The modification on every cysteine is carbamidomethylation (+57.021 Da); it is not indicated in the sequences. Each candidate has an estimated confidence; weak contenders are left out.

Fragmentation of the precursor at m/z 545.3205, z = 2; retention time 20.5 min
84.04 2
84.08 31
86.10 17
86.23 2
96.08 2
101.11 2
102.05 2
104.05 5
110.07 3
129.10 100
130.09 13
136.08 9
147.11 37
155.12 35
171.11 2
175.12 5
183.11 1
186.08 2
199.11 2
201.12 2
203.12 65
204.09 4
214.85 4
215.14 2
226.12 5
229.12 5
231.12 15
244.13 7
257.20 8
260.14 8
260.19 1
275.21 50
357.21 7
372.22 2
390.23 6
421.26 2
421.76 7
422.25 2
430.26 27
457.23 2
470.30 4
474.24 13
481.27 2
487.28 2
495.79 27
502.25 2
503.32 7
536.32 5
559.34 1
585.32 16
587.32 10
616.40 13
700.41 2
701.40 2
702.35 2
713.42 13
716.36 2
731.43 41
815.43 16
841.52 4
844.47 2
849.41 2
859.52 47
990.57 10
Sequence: VMKDILDKK - 99%
Mods: none; Molecular formula: C48H88N12O14S; Precursor mass error: +0.1 ppm; Intensity explained: 84%; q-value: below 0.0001; Protein match: Heat shock protein 83 (A0A7M7J988); Organism: Nasonia vitripennis; Precursor neutral mass: 1088.626 Da; Order taken from the database: none
Fragment assignments: 147.11 (y1 +K), 275.21 (y2 +K), 390.23 (y3 +D), 503.32 (y4 +L), 616.40 (y5 +I), 731.43 (y6 +D), 859.52 (y7 +K), 430.26 (y7²⁺), 990.57 (y8 +M), 495.79 (y8²⁺), 231.12 (b2 +VM), 474.24 (b4 +KD), 587.32 (b5 +I), 700.41 (b6 +L), 815.43 (b7 +D), 129.10 (y1-H2O), 130.09 (y1-NH3), 257.20 (y2-H2O), 372.22 (y3-H2O), 713.42 (y6-H2O), 357.21 (y6-H2O²⁺), 841.52 (y7-H2O), 421.26 (y7-H2O²⁺), 421.76 (y7-NH3²⁺), 203.12 (a2), 536.32 (prec-H2O²⁺), 201.12 (DI-CO internal), 229.12 (DI internal), 244.13 (KD internal), 260.14 (MK internal), 457.23 (DILD internal), 470.30 (KDIL internal), 84.08 (imm K-NH3), 86.10 (imm L/I), 101.11 (imm K), 104.05 (imm M)

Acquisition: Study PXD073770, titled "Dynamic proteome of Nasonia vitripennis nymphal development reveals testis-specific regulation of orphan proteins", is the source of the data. Sample species: Nasonia vitripennis. Digestion enzyme: trypsin. Instrument = Q Exactive HF.